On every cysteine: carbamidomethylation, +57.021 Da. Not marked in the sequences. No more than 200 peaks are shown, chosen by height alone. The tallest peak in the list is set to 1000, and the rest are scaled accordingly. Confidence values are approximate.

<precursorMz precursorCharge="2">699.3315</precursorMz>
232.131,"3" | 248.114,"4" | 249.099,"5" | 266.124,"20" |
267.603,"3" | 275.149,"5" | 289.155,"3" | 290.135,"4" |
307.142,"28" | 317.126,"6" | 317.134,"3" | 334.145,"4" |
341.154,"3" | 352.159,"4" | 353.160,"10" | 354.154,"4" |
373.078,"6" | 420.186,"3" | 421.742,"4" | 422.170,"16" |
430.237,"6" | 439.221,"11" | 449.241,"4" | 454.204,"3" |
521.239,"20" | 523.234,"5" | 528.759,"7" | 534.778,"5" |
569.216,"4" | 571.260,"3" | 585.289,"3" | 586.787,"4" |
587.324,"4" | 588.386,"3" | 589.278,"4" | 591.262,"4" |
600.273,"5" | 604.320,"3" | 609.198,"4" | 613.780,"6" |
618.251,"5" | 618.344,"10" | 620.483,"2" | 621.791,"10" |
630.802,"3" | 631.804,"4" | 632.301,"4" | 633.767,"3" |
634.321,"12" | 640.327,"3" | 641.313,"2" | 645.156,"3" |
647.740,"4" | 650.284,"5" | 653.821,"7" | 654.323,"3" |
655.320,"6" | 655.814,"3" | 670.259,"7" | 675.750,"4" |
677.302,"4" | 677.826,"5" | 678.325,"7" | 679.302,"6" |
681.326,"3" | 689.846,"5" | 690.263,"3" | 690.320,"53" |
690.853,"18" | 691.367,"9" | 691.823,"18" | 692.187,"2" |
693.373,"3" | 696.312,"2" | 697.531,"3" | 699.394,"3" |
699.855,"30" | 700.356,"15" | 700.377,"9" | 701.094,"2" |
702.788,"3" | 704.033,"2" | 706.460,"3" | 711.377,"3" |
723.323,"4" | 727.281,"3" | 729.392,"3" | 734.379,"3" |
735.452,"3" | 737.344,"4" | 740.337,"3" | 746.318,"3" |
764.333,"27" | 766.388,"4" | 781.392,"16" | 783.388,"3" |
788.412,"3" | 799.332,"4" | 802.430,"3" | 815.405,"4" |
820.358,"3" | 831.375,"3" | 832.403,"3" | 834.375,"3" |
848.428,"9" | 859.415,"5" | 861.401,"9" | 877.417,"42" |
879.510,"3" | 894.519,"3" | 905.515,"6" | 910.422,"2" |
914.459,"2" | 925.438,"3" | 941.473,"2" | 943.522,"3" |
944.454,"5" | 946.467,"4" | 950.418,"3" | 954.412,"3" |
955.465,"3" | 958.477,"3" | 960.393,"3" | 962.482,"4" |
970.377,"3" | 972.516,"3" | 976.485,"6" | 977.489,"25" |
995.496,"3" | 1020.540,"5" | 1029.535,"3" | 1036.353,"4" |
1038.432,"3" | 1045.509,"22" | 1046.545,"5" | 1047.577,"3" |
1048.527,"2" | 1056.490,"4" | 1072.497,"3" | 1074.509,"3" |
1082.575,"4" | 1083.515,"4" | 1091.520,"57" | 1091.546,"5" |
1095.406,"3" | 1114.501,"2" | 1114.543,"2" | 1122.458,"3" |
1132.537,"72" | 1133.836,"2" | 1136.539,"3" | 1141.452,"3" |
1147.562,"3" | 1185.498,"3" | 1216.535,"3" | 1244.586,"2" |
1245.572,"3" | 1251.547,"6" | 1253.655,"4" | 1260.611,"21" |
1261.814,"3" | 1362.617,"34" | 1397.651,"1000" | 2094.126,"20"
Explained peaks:
y2	307.142
y3	454.204
y5	764.333
y6	877.417
y6(2+)	439.221
b5	521.239
b6	634.321
b7	781.392
b8	944.454
b9	1091.520
b10	1251.547
b9-NH3	1074.509
precursor-H2O(2+)	690.320
precursor	1397.651
Peptide call: ASQSFLFYFCK
Posterior probability: 90%
Calculated mass: 1396.6486 Da; Precursor mass error: -0.1 ppm; Matched intensity: 60%; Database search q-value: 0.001; Precursor neutral mass: 1396.648 Da; Order not shown by the fragments: A1-F5

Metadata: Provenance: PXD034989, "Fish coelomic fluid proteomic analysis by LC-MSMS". Sample details: organism: Oncorhynchus mykiss. The peptides result from digestion with trypsin. The instrument in this experiment was timsTOF Pro.